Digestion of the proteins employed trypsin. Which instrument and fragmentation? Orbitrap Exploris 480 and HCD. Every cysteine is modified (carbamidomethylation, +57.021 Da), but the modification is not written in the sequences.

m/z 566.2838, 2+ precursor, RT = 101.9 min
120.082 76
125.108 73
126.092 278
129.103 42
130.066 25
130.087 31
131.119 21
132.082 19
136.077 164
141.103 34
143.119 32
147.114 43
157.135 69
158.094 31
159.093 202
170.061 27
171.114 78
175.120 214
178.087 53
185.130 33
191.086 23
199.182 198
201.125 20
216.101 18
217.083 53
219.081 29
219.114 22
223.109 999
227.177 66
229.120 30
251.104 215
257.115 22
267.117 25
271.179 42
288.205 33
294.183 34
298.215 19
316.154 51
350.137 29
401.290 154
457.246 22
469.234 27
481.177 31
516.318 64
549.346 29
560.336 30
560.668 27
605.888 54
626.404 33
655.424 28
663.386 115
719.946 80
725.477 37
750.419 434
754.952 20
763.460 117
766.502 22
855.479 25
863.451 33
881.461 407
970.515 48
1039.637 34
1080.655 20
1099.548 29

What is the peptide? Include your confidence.
SYMSFDILR
Estimated confidence: 0.99
Other contenders: none in contention

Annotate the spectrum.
{"120.08": "F immonium", "136.08": "Y immonium", "158.09": "y1-NH3", "175.12": "y1", "191.09": "internal-MS-CO", "199.18": "internal-IL-CO", "201.13": "internal-DI-CO", "219.08": "internal-MS", "223.11": "a2", "227.18": "internal-IL", "229.12": "internal-DI", "251.10": "b2", "271.18": "y2-NH3", "288.21": "y2", "350.14": "internal-SFD", "401.29": "y3", "481.18": "internal-MSFD", "516.32": "y4", "663.39": "y5", "750.42": "y6", "863.45": "y7-H2O", "881.46": "y7"}

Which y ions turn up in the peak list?
y1, y2, y3, y4, y5, y6 and y7.

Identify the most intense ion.
The peak at m/z 223.109 is a2: the first 2 residues (SY), charge 1+, minus CO.